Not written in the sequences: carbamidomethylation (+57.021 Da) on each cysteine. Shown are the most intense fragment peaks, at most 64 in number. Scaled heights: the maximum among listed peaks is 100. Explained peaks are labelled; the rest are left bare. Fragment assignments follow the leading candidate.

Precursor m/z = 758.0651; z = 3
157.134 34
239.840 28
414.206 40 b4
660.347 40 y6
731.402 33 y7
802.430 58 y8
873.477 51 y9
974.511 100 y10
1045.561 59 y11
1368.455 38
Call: ARADKGTDAIDLATAAAAEAIEK (good, 90%)
Monoisotopic mass: 2271.1707 Da; Error: +1.2 ppm; Matched intensity: 79%; Cleavages seen: 7 of 22; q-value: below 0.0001

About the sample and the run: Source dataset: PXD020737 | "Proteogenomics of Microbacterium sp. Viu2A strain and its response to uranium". Organism of origin: Microbacterium sp. Sample conditions: strain: Viu2A. Proteolysis: trypsin. The measurements were made on Q Exactive HF.